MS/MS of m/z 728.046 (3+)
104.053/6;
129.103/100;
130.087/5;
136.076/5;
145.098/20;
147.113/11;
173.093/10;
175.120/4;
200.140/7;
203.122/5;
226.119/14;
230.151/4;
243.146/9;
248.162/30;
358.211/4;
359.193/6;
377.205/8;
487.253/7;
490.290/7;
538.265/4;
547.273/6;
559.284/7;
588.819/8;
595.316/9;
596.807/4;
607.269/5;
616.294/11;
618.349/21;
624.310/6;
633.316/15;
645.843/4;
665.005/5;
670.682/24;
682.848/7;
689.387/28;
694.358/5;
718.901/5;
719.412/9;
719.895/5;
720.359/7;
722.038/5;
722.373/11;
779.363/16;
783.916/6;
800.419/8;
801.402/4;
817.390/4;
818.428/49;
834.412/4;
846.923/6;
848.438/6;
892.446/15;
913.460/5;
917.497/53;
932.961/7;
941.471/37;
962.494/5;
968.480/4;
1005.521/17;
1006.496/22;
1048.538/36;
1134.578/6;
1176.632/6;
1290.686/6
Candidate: TAKGEEYLNKMVEAGALETK
ID confidence: about even, 50%
Runners-up: TAKGEEYLNKMVEAGAIETK - about even, 50%
Mass alone cannot separate the I and L versions.
Ions assigned (first sequence):
ion	m/z
M immonium	104.053
y1-H2O	129.103
y1-NH3	130.087
Y immonium	136.076
a2	145.098
y1	147.113
b2	173.093
internal-AK	200.140
y2-H2O	230.151
internal-NK	243.146
y2	248.162
b4	358.211
y3-H2O	359.193
y3	377.205
b5	487.253
y4	490.290
b10-NH3^2+	559.284
y11^2+	588.819
b6	616.294
y6	618.349
b11-H2O^2+	624.310
b11^2+	633.316
y12^2+	645.843
y18^3+	670.682
b12^2+	682.848
y7	689.387
y19^3+	694.358
precursor-H2O^3+	722.038
precursor-NH3^3+	722.373
b7	779.363
y14^2+	783.916
y8-H2O	800.419
y8-NH3	801.402
y8	818.428
b16^2+	846.923
y15^2+	848.438
b8	892.446
y9	917.497
y17-NH3^2+	932.961
y17^2+	941.471
y18^2+	1005.521
b9	1006.496
y10	1048.538
b10	1134.578
y11	1176.632
y12	1290.686

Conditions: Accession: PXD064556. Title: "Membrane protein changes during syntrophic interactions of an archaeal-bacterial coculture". Species in the dataset: Nitratidesulfovibrio vulgaris str. Hildenborough and Methanococcus maripaludis S2. Proteolysis: trypsin. Data were collected with HCD fragmentation on Orbitrap Exploris 480.